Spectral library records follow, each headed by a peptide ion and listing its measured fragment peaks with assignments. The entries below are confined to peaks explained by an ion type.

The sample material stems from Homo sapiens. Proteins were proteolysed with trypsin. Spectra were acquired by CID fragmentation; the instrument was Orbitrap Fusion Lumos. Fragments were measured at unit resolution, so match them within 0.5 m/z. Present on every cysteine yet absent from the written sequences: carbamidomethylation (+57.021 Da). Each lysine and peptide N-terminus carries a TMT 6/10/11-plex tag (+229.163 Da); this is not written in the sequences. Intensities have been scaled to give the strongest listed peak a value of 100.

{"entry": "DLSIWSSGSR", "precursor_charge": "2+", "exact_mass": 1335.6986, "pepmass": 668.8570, "mz_values": [345.24,430.31,458.36,476.26,493.25,545.39,658.42,660.28,679.34,792.47,844.53,879.52,931.53,992.64,1000.60,1018.62,1162.69], "intensity_values": [20,5,10,7,6,15,18,100,11,9,16,20,10,24,4,4,7], "annotation": ["b1+","a2+","b2+","y5-NH3+","y5+","b3+","b4+","p-H2O++","y6+","y7+","b5+","y8+","b6+","y9+","b7-H2O+","b7+","b9+"]}
Estimated confidence: high

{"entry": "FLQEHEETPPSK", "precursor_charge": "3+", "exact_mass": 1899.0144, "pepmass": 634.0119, "mz_values": [280.74,329.29,376.27,442.83,463.38,507.36,560.42,571.88,577.29,600.35,613.41,622.37,628.10,657.45,658.39,662.04,670.98,747.49,758.54,884.59,887.55,1225.65,1243.76], "intensity_values": [6,45,6,11,10,28,30,50,4,17,67,100,20,99,10,6,7,8,18,8,9,5,21], "annotation": ["y3++","y4++","y1+","b5++","y2+","b6++","y3+","b7++","y8++","b3-H2O+","b8-H2O++","b8++","p-H2O+++","y4+","y4+ isotope","b9-H2O++","b9++","b4+","y5+","b5+","y6+","b8-H2O+","b8+"]}
Estimated confidence: high